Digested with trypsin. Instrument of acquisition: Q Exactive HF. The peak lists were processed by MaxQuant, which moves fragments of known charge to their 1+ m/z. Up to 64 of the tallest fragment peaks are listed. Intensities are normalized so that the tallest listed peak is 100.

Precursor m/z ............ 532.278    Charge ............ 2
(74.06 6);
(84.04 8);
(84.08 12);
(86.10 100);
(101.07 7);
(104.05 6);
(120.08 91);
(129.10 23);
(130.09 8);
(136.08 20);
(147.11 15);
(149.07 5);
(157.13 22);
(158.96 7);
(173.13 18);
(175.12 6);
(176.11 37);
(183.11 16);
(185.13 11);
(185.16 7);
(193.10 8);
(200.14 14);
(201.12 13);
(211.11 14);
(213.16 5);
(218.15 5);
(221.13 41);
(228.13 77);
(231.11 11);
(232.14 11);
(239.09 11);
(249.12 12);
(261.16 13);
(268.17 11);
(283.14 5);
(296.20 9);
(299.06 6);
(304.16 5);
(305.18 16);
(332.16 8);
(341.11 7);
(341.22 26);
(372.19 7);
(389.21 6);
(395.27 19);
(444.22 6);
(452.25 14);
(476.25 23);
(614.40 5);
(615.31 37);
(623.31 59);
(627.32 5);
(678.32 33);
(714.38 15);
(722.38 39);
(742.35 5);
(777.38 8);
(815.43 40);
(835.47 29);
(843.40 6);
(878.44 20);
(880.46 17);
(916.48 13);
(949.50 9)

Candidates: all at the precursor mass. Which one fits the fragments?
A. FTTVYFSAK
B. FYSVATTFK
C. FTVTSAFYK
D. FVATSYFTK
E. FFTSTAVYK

FTTVYFSAK, option A. Match counts for b and y ions: 9 for A, 2 for B, 5 for C, 2 for D and 2 for E.

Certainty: 99%
Assigned peaks:
120.08	immonium F
221.13	a2+
815.43	y7+
615.31	y5+
129.10	y1-H2O+
136.08	immonium Y
305.18	y3+
147.11	y1+
714.38	y6+
200.14	y2-H2O+
452.25	y4+
201.12	y2-NH3+
916.48	y8+
249.12	b2+
84.08	immonium K-NH3
231.11	b2-H2O+
332.16	b3-H2O+
130.09	y1-NH3+
74.06	immonium T
218.15	y2+